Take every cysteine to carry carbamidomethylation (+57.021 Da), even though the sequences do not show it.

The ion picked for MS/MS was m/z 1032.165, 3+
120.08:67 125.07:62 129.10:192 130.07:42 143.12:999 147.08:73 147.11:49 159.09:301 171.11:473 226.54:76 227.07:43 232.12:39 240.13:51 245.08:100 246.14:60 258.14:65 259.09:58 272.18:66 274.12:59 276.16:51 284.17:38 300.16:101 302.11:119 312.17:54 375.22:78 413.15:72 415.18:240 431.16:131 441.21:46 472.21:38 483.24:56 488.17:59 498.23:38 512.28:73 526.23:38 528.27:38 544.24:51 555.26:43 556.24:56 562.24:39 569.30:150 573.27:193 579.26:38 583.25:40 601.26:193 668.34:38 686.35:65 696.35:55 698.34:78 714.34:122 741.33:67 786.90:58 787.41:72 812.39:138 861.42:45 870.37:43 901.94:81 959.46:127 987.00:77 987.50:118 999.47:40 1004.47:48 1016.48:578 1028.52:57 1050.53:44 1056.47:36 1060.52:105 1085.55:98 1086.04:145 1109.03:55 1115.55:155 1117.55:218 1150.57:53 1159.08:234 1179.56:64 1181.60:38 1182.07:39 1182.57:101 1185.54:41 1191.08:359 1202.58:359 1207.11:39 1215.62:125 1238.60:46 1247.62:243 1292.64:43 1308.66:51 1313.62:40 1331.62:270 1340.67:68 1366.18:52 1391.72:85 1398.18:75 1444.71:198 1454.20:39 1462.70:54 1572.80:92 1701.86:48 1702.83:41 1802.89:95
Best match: GIEDWLFNM(ox)GITEKLESVGFNEGHVEK
Estimated confidence: 99%
PTMs: oxidation on M9
Elemental formula: C138H208N34O45S
Explained intensity: 81%
Cleavages seen: 24 of 26
Protein's organism: Fervidobacterium pennivorans
Order taken from the database: G1-I2, G10-I11
Peak labels:
ion	m/z
y_1	147.11
y_2	276.16
y_3	375.22
y_4	512.28
y_5	569.30
y_6	698.34
y_7	812.39
y_8	959.46
y_9	1016.48
y_10	1115.55
y_11	1202.58
y_12	1331.62
y_13	1444.71
y_14	1572.80
y_14(2+)	786.90
y_15	1701.86
y_16	1802.89
y_16(2+)	901.94
y_18(2+)	987.00
y_19(2+)	1060.52
y_20(2+)	1117.55
y_21(2+)	1191.08
y_22(2+)	1247.62
y_23(2+)	1340.67
y_24(2+)	1398.18
y_25(2+)	1462.70
b_2	171.11
b_3	300.16
b_4	415.18
b_5	601.26
b_6	714.34
b_7	861.42
y_1-18	129.10
y_2-18	258.14
y_9-17	999.47
y_11-17	1185.54
y_12-18	1313.62
y_19-64(2+)	1028.52
y_20-64(2+)	1085.55
y_20-17(2+)	1109.03
y_21-64(2+)	1159.08
y_21-18(2+)	1182.07
y_21-17(2+)	1182.57
y_22-64(2+)	1215.62
y_23-64(2+)	1308.66
y_24-64(2+)	1366.18
b_5-18	583.25
a_2	143.12
a_5	573.27
a_6	686.35
internal ED-18	227.07
internal ED	245.08
internal DW-28	274.12
internal DW	302.11
internal EDW-18	413.15
internal EDW	431.16
internal IEDW	544.24
imm. F	120.08
imm. W	159.09
y_14(2+) iso1	787.41
y_18(2+) iso1	987.50

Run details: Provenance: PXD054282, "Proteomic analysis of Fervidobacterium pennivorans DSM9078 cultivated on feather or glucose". Species sampled: Fervidobacterium pennivorans DSM 9078. The sample: strain: DSM 9078; genome: CP003260. Digestion: trypsin. Acquisition was done on Orbitrap Exploris 480.